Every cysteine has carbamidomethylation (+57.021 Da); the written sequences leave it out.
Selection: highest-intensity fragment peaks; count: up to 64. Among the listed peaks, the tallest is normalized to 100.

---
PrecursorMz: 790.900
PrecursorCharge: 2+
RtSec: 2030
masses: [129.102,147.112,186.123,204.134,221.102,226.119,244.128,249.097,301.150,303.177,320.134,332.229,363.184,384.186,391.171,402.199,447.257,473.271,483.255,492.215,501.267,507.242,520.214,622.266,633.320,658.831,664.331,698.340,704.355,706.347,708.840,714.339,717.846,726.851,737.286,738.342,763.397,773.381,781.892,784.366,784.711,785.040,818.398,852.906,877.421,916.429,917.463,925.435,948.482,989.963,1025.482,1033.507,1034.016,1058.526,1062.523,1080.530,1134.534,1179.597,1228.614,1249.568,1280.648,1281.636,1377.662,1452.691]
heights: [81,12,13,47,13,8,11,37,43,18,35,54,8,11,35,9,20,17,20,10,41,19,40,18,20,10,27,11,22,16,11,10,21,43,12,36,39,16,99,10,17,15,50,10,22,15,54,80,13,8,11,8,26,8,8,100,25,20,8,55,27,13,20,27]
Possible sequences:
* KGDTVYVNAGEDKGK (0.99)
Calculated monoisotopic mass: 1579.7842 Da
Backbone bonds with an ion: 13 of 14
Precursor neutral mass: 1579.785 Da
Stretches of unproven order: G10-E11
Explained peaks:
- y1-H2O, 129.102
- y1, 147.112
- b2, 186.123
- y2, 204.134
- int. DK, 244.128
- b3, 301.150
- y3, 332.229
- b4-H2O, 384.186
- b4, 402.199
- y4, 447.257
- a5, 473.271
- b5-H2O, 483.255
- b5, 501.267
- y6, 633.320
- b6, 664.331
- y13++, 698.340
- y7, 704.355
- b14-H2O++, 708.840
- b14++, 717.846
- y14++, 726.851
- b7, 763.397
- p-H2O++, 781.892
- y8, 818.398
- y9, 917.463
- b9, 948.482
- y10-H2O, 1062.523
- y10, 1080.530
- b11, 1134.534
- y11, 1179.597
- b12, 1249.568
- y12, 1280.648
- b13, 1377.662
- y14, 1452.691

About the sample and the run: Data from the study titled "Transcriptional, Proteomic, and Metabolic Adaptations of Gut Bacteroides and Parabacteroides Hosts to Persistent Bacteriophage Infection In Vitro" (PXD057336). The peptides come from proteins digested with trypsin. The instrument in this experiment was Orbitrap Exploris 480; ions were fragmented by HCD.